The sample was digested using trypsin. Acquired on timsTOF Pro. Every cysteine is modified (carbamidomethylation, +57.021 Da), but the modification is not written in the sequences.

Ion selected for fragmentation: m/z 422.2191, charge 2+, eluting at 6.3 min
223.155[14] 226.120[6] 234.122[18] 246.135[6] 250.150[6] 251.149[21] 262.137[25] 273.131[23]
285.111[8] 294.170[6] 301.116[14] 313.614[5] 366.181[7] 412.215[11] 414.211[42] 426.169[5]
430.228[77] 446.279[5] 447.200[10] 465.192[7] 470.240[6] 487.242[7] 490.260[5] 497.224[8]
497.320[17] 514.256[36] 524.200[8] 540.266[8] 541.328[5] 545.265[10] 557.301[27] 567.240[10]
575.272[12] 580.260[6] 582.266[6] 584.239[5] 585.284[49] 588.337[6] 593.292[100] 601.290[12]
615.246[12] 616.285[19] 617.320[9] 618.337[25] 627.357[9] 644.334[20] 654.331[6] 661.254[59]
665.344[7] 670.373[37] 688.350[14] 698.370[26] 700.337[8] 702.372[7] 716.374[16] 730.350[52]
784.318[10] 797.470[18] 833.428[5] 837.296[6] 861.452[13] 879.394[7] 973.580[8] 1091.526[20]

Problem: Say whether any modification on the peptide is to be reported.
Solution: Nope.

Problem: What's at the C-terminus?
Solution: K, lysine.

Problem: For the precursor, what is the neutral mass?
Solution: 842.424 Da, where the mass equals 2 times (m/z − 1.00728).

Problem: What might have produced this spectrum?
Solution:
- IHYPADK [0.90]

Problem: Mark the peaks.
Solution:
m/z 223.155: a2
m/z 251.149: b2
m/z 262.137: y2
m/z 412.215: y4-H2O
m/z 414.211: b3
m/z 430.228: y4
m/z 593.292: y5
m/z 730.350: y6

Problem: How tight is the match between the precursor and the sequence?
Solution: The theoretical m/z is 422.2216, which gives an error of -5.9 ppm.

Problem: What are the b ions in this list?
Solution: b2 and b3.

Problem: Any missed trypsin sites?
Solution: Zero missed sites.